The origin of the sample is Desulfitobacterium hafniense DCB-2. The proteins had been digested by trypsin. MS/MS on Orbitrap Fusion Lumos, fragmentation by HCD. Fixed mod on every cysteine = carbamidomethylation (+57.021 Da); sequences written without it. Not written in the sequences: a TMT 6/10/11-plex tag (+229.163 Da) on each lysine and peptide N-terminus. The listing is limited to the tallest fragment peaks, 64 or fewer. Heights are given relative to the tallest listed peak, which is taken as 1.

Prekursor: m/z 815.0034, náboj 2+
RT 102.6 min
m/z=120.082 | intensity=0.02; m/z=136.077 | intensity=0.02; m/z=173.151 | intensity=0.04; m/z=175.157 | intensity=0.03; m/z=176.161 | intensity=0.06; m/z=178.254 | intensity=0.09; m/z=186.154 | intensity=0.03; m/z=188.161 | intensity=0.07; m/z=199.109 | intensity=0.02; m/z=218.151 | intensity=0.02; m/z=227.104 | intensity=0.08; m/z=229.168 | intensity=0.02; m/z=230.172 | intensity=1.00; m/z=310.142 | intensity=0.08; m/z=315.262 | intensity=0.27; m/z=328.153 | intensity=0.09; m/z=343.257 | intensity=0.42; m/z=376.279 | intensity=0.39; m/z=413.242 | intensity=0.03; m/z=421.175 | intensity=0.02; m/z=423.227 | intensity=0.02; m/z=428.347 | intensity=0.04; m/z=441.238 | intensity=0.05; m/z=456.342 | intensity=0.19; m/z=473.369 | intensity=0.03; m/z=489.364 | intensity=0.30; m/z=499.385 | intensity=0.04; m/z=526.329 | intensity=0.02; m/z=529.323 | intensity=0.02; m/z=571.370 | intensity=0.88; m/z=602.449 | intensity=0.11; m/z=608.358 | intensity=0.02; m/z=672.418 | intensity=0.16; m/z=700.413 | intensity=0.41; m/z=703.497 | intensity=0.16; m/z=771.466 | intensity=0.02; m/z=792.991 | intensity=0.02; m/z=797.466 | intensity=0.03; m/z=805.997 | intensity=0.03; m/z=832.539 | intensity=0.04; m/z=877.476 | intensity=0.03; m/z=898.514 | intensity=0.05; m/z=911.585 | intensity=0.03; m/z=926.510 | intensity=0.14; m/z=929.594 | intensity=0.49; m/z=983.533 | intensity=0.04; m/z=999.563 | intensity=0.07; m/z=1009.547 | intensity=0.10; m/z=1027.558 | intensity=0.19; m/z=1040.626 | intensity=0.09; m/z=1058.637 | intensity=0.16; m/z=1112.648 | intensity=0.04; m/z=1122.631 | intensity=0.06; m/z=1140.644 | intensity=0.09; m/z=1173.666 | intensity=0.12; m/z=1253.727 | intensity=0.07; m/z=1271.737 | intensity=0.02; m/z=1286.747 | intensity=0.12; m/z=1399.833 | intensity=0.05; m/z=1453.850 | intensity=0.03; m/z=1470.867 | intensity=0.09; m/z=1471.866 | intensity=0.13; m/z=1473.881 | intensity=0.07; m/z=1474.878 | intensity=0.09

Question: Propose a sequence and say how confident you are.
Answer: LLDEPETILK
Match confidence: confident, 99%

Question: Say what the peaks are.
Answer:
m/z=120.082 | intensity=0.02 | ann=?; m/z=136.077 | intensity=0.02 | ann=?; m/z=173.151 | intensity=0.04 | ann=?; m/z=175.157 | intensity=0.03 | ann=?; m/z=176.161 | intensity=0.06 | ann=?; m/z=178.254 | intensity=0.09 | ann=?; m/z=186.154 | intensity=0.03 | ann=?; m/z=188.161 | intensity=0.07 | ann=?; m/z=199.109 | intensity=0.02 | ann=int. EP-CO; m/z=218.151 | intensity=0.02 | ann=?; m/z=227.104 | intensity=0.08 | ann=int. EP; m/z=229.168 | intensity=0.02 | ann=?; m/z=230.172 | intensity=1.00 | ann=tag ion; m/z=310.142 | intensity=0.08 | ann=int. PET-H2O; m/z=315.262 | intensity=0.27 | ann=a(1)+; m/z=328.153 | intensity=0.09 | ann=int. PET; m/z=343.257 | intensity=0.42 | ann=b(1)+; m/z=376.279 | intensity=0.39 | ann=y(1)+; m/z=413.242 | intensity=0.03 | ann=?; m/z=421.175 | intensity=0.02 | ann=?; m/z=423.227 | intensity=0.02 | ann=?; m/z=428.347 | intensity=0.04 | ann=a(2)+; m/z=441.238 | intensity=0.05 | ann=int. PETI; m/z=456.342 | intensity=0.19 | ann=b(2)+; m/z=473.369 | intensity=0.03 | ann=?; m/z=489.364 | intensity=0.30 | ann=y(2)+; m/z=499.385 | intensity=0.04 | ann=?; m/z=526.329 | intensity=0.02 | ann=?; m/z=529.323 | intensity=0.02 | ann=?; m/z=571.370 | intensity=0.88 | ann=b(3)+; m/z=602.449 | intensity=0.11 | ann=y(3)+; m/z=608.358 | intensity=0.02 | ann=?; m/z=672.418 | intensity=0.16 | ann=a(4)+; m/z=700.413 | intensity=0.41 | ann=b(4)+; m/z=703.497 | intensity=0.16 | ann=y(4)+; m/z=771.466 | intensity=0.02 | ann=?; m/z=792.991 | intensity=0.02 | ann=?; m/z=797.466 | intensity=0.03 | ann=b(5)+; m/z=805.997 | intensity=0.03 | ann=p-H2O++; m/z=832.539 | intensity=0.04 | ann=y(5)+; m/z=877.476 | intensity=0.03 | ann=?; m/z=898.514 | intensity=0.05 | ann=a(6)+; m/z=911.585 | intensity=0.03 | ann=y(6)-H2O+; m/z=926.510 | intensity=0.14 | ann=b(6)+; m/z=929.594 | intensity=0.49 | ann=y(6)+; m/z=983.533 | intensity=0.04 | ann=?; m/z=999.563 | intensity=0.07 | ann=a(7)+; m/z=1009.547 | intensity=0.10 | ann=b(7)-H2O+; m/z=1027.558 | intensity=0.19 | ann=b(7)+; m/z=1040.626 | intensity=0.09 | ann=y(7)-H2O+; m/z=1058.637 | intensity=0.16 | ann=y(7)+; m/z=1112.648 | intensity=0.04 | ann=a(8)+; m/z=1122.631 | intensity=0.06 | ann=b(8)-H2O+; m/z=1140.644 | intensity=0.09 | ann=b(8)+; m/z=1173.666 | intensity=0.12 | ann=y(8)+; m/z=1253.727 | intensity=0.07 | ann=b(9)+; m/z=1271.737 | intensity=0.02 | ann=?; m/z=1286.747 | intensity=0.12 | ann=y(9)+; m/z=1399.833 | intensity=0.05 | ann=?; m/z=1453.850 | intensity=0.03 | ann=?; m/z=1470.867 | intensity=0.09 | ann=?; m/z=1471.866 | intensity=0.13 | ann=?; m/z=1473.881 | intensity=0.07 | ann=?; m/z=1474.878 | intensity=0.09 | ann=?

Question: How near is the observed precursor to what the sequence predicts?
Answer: Calculated m/z 814.9974 implies an error of +7.4 ppm.

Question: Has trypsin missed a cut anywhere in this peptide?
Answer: Zero.